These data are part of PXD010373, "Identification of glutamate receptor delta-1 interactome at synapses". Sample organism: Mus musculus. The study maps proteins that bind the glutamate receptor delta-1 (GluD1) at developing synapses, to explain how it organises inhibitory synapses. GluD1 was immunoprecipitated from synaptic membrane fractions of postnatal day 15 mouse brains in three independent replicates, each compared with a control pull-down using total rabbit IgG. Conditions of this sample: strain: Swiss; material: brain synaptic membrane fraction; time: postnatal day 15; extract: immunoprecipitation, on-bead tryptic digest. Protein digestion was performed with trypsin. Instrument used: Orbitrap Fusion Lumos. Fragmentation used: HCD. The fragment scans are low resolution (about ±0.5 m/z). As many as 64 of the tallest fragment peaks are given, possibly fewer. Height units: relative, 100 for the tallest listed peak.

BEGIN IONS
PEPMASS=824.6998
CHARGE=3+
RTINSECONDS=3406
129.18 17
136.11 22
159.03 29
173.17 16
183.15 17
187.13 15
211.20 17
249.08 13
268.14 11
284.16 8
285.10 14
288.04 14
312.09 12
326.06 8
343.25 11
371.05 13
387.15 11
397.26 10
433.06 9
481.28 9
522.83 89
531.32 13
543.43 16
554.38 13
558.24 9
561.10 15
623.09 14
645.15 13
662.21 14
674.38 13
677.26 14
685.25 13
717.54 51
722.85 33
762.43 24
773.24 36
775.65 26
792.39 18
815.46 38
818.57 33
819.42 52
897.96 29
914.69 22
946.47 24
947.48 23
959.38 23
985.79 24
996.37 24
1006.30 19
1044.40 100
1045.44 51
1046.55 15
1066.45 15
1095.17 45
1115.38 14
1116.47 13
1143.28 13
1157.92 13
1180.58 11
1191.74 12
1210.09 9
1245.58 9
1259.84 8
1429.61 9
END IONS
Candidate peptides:
  SAEPADLMGSPTAEAPSSPDGEEAR - probable, 90%
Molecular formula: C100H158N28O43S
Mass error: +0.7 ppm
Cleavages seen: 9 of 24
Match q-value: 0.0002
From protein: Arf-GAP with GTPase, ANK repeat and PH domain-containing protein 1 (Agap1, E9Q3K3)
Residues: 107-131
Order not fixed by the main ion series: S1-A2, P4-M8, G9-S10, P11-A13, P16-S18, P19-D20, G21-R25
Fragment ions: 561.10 [y5] | 773.24 [y7] | 387.15 [y7++] | 1044.40 [y10] | 522.83 [y10++] | 1115.38 [y11] | 558.24 [y11++] | 623.09 [y12++] | 1157.92 [y23++] | 159.03 [b2] | 288.04 [b3] | 815.46 [b8] | 959.38 [b10] | 818.57 [precursor-H2O+++] | 1045.44 [y10 isotope]